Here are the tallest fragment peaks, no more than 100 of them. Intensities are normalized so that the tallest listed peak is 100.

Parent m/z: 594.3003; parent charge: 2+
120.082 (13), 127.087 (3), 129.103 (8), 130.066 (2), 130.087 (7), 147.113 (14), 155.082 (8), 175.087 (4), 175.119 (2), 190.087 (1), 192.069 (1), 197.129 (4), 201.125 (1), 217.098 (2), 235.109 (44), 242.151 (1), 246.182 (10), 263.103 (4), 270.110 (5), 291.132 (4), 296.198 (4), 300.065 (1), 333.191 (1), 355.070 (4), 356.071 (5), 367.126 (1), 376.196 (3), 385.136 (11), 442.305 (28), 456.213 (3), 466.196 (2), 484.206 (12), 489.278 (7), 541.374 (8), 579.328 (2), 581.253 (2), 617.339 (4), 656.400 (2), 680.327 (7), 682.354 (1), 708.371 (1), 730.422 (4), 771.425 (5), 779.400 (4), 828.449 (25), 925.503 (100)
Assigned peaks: 147.113 = y1, 246.182 = y2, 442.305 = y4, 541.374 = y5, 656.400 = y6, 771.425 = y7, 828.449 = y8, 925.503 = y9, 263.103 = b2, 129.103 = y1-18, 130.087 = y1-17, 235.109 = a2, 127.087 = int. PG-28, 155.082 = int. PG, 197.129 = int. VP, 270.110 = int. PGD, 296.198 = int. VPV, 385.136 = int. PGDD, 484.206 = int. PGDDV, 120.082 = F immonium
Ranked matches:
  DFPGDDVPVVK, firm
Error: -0.8 ppm
Protein: Elongation factor Tu (tuf, P33166)
Precursor neutral mass: 1186.586 Da
Specificity: one end was not made by the enzyme

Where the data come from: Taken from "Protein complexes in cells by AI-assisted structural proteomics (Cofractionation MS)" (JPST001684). Sample organism: Bacillus subtilis subsp. subtilis str. 168. The study maps protein–protein interactions in Bacillus subtilis by combining in-cell crosslinking MS, co-fractionation MS and AlphaFold-Multimer structure prediction. In this co-fractionation dataset, lysates of cells crosslinked in vivo with DSSO and of untreated cells (three replicates each) were separated by size exclusion chromatography and fractions analysed by label-free LC-MS/MS to compare co-elution profiles. The sample: strain: 168. The digestion used trypsin. Note that the instrument was Q Exactive.